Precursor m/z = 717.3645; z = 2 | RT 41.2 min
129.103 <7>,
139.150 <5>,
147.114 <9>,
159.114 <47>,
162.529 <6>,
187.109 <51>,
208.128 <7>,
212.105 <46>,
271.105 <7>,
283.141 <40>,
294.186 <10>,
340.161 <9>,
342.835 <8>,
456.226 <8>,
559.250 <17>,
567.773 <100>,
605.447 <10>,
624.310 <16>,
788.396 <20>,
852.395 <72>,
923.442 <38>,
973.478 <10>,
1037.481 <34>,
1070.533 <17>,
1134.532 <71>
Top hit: SVLPNAPDM[+15.9949]AQFK [99%]
Chemical formula: C63H100N16O20S
Theoretical neutral mass: 1432.7021 Da
Mass error: +8.6 ppm
Matched intensity: 91%
Backbone bonds with an ion: 7 of 12
Assignments:
| m/z | ion |
|---|---|
| 129.103 | y1-H2O |
| 147.114 | y1 |
| 159.114 | a2 |
| 187.109 | b2 |
| 212.105 | internal PN |
| 283.141 | internal PNA |
| 294.186 | y2 |
| 559.250 | y10-NH3^2+ |
| 567.773 | y10^2+ |
| 624.310 | y11^2+ |
| 788.396 | y7-CH4SO |
| 852.395 | y7 |
| 923.442 | y8 |
| 973.478 | y9-CH4SO |
| 1037.481 | y9 |
| 1070.533 | y10-CH4SO |
| 1134.532 | y10 |

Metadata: Sample organism: Homo sapiens. Fragment ions were generated by HCD.